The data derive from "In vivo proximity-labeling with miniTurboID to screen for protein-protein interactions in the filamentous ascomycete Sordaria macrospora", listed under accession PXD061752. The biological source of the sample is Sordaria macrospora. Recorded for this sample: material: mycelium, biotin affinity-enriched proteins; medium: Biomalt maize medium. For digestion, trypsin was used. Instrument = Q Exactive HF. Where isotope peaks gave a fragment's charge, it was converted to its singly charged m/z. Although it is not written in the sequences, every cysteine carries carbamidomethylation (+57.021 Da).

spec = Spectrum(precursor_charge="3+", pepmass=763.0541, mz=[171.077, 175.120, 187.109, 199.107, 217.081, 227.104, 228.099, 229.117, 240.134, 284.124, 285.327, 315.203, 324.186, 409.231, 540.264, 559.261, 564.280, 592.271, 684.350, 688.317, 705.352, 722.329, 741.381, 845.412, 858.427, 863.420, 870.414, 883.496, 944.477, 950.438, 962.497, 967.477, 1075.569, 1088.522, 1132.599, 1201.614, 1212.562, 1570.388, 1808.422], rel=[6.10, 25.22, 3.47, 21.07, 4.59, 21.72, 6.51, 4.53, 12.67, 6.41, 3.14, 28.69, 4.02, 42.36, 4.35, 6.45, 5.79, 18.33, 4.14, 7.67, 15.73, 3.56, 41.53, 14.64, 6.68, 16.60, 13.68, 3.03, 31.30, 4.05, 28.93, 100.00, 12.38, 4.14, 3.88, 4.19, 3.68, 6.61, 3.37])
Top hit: (pyro)-QTLEHIGTVIGSTPEGFQPHR (almost certain, 99%)
Modified residues: cyclisation to pyroglutamate on the N-terminus; Precursor mass error: +0.5 ppm; Bond coverage: 12 of 20; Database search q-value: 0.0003; Protein's organism: Sordaria macrospora; Measured neutral mass: 2286.140 Da
Fragment annotation:
mz,ion
175.120,y(1)
199.107,internal TP
227.104,internal PE
284.124,internal PEG
409.231,y(3)
564.280,a(5)
592.271,b(5)
684.350,y(5)
688.317,b(6)-NH3
705.352,b(6)
741.381,y(6)
845.412,b(8)-H2O
863.420,b(8)
870.414,y(7)
944.477,b(9)-H2O
950.438,y(8)-NH3
962.497,b(9)
967.477,y(8)
1075.569,b(10)
1132.599,b(11)
1201.614,b(12)-H2O
1212.562,y(11)